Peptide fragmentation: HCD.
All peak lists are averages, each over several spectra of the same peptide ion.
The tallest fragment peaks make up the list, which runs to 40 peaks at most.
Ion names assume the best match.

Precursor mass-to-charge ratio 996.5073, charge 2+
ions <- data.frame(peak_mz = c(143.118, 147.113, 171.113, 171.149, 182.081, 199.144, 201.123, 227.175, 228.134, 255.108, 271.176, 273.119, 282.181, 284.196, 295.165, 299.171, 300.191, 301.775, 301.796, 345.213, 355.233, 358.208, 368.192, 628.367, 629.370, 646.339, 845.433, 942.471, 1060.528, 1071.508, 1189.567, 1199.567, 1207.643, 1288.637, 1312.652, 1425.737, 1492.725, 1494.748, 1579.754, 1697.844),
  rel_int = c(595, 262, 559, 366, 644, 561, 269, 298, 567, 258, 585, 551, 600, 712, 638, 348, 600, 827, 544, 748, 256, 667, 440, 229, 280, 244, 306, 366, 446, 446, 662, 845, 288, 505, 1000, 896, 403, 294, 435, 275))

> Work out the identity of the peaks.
[(143.12, "a2"), (171.11, "b2"), (182.08, "y1"), (201.12, "internal LS"), (227.18, "internal LL"), (228.13, "internal GGL"), (273.12, "internal SAGG"), (284.20, "b3"), (295.17, "y2"), (299.17, "internal AGGL"), (355.23, "b4"), (942.47, "b9"), (1071.51, "b10"), (1199.57, "b11"), (1312.65, "b12"), (1425.74, "b13"), (1494.75, "b14-18"), (1697.84, "b17")]

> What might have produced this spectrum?
GLLAEYGTHEQLLSAGGLY
ID confidence: very strong, 99%

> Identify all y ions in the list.
y1 and y2.